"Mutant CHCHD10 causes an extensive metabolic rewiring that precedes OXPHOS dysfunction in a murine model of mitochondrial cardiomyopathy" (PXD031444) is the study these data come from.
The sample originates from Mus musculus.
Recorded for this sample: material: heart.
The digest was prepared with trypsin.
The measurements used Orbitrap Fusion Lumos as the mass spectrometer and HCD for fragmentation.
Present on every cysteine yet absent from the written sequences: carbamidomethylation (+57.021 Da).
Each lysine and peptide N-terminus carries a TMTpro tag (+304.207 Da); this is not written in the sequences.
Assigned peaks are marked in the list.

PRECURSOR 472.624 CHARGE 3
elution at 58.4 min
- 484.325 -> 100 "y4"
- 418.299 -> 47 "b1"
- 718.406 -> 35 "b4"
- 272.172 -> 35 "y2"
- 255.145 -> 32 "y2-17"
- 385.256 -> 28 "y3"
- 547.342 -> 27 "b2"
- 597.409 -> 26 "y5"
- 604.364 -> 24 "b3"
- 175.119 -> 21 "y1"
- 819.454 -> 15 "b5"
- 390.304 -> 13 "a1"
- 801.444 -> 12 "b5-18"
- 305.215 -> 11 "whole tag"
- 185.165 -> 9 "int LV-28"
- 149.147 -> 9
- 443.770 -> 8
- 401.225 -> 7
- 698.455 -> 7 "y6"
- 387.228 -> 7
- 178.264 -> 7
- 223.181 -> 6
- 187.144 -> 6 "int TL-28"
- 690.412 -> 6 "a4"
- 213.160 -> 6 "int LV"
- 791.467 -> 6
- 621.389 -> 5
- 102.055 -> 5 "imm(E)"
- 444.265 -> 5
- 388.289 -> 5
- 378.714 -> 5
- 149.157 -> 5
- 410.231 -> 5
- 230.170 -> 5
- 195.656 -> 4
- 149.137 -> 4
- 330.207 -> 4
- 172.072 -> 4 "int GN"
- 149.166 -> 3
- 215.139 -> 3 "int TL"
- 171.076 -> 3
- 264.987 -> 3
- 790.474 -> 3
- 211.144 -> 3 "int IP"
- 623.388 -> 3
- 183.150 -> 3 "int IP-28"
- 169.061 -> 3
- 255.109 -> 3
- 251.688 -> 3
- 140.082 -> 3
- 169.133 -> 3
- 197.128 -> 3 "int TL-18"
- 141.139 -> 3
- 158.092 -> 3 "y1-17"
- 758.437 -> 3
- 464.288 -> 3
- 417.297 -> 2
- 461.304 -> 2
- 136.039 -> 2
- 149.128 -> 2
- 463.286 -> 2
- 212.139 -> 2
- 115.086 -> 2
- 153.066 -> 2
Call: IEGNTLVIPR
Probability: 99%
Formula: C57[13C]7H111N15[15N]2O18
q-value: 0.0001
Source protein: Basement membrane-specific heparan sulfate proteoglycan core protein (Hspg2, Q05793)
Observed mass: 1414.850 Da